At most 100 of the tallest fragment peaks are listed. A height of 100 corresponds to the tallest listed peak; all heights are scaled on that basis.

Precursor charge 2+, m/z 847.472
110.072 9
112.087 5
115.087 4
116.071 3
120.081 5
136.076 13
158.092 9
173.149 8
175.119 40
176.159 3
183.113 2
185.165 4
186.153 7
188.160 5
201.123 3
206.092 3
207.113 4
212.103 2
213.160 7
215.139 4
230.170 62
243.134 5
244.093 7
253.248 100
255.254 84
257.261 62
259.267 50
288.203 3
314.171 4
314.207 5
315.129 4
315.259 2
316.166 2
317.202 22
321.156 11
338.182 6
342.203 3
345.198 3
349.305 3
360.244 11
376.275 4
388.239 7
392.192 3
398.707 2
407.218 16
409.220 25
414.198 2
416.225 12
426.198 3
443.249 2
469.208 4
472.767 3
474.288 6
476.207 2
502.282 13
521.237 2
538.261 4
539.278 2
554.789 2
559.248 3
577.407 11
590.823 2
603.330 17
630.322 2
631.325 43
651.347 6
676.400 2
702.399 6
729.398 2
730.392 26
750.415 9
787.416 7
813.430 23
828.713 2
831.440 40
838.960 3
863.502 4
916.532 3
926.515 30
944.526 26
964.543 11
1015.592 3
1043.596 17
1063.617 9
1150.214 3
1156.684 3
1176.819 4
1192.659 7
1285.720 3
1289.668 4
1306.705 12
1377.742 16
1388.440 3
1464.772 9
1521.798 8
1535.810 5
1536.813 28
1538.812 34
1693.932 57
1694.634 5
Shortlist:
* [+229.1629]-SANEVTIVIEAYR | firm
Elemental formula: C72[13C]4H125N18[15N]O24; Monoisotopic mass: 1692.9249 Da; Share of listed intensity explained: 52%; Backbone bonds with an ion: 12 of 12; Source protein: DUF3700 domain-containing protein (KIW84_063299, A0A9D5A732); Position in protein: 98-110; Neutral mass: 1692.929 Da; Residues whose order the peaks leave open: none
Ions assigned: 112.087 imm. R-17 | 136.076 imm. Y | 158.092 y1-17 | 175.119 y1 | 230.170 cleaved tag | 314.171 internal IEA | 314.207 internal VTI | 315.129 internal ANE | 317.202 b1 | 321.156 y2-17 | 338.182 y2 | 342.203 internal VIE | 360.244 a2 | 388.239 b2 | 392.192 y3-17 | 409.220 y3 | 414.198 internal ANEV | 443.249 internal EVTI | 474.288 a3 | 502.282 b3 | 521.237 y4-17 | 538.261 y4 | 603.330 a4 | 631.325 b4 | 651.347 y5 | 702.399 a5 | 730.392 b5 | 750.415 y6 | 813.430 b6-18 | 831.440 b6 | 838.960 precursor-17^2+ | 863.502 y7 | 916.532 a7 | 926.515 b7-18 | 944.526 b7 | 964.543 y8 | 1043.596 b8 | 1063.617 y9 | 1156.684 b9 | 1192.659 y10 | 1285.720 b10 | 1289.668 y11-17 | 1306.705 y11 | 1377.742 y12 | 1693.932 precursor

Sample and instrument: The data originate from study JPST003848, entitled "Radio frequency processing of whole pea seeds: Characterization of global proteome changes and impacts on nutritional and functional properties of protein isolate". Taxon: Lathyrus oleraceus subsp. oleraceus. Experimental condition: material: seed protein isolate. Protein digestion was performed with trypsin. Instrument = Q Exactive.